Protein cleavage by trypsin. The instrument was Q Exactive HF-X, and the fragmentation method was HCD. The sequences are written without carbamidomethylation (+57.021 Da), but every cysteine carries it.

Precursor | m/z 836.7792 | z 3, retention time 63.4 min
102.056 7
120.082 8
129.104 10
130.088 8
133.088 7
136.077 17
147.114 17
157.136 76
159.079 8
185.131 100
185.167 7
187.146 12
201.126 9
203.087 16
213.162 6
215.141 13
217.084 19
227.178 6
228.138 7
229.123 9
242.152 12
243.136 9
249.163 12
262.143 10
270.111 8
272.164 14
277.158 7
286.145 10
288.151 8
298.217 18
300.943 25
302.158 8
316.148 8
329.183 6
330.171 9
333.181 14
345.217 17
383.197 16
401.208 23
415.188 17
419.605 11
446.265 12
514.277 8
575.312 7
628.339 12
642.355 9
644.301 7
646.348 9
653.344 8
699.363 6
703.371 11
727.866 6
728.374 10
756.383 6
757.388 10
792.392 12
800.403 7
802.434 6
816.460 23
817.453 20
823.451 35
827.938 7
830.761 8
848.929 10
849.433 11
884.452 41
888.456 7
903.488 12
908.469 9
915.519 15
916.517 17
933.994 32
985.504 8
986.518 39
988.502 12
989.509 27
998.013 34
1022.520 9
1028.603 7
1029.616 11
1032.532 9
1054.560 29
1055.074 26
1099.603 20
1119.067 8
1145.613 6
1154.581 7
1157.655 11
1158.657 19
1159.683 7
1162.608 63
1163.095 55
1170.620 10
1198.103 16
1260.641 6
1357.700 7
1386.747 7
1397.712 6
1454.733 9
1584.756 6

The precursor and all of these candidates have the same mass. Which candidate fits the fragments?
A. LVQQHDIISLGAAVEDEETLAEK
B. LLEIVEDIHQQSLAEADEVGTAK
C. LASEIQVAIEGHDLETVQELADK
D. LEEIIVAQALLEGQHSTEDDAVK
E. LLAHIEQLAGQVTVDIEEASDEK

Option C: LASEIQVAIEGHDLETVQELADK.

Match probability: 99%
Peak annotations: 102.056 is imm(E); 129.104 is y1-H2O; 130.088 is y1-NH3; 147.114 is y1; 157.136 is a2; 159.079 is int(AS); 185.131 is b2; 201.126 is int(TV); 215.141 is int(EI-CO); 217.084 is int(SE); 228.138 is int(QV); 229.123 is int(DL); 242.152 is int(IQ); 243.136 is int(EI); 262.143 is y2; 272.164 is b3; 316.148 is y3-NH3; 329.183 is int(TVQ); 330.171 is int(SEI); 333.181 is y3; 383.197 is b4-H2O; 401.208 is b4; 446.265 is y4; 575.312 is y5; 642.355 is b6; 699.363 is y12^2+; 703.371 is y6; 727.866 is y13^2+; 792.392 is y14^2+; 802.434 is y7; 830.761 is prec-H2O^3+; 848.929 is y15^2+; 849.433 is y15^2+ iso1; 884.452 is y16^2+; 903.488 is y8; 933.994 is y17^2+; 989.509 is y18-NH3^2+; 998.013 is y18^2+; 1032.532 is y9; 1054.560 is y19^2+; 1119.067 is y20^2+; 1145.613 is y10; 1162.608 is y21^2+; 1198.103 is y22^2+; 1260.641 is y11; 1397.712 is y12; 1454.733 is y13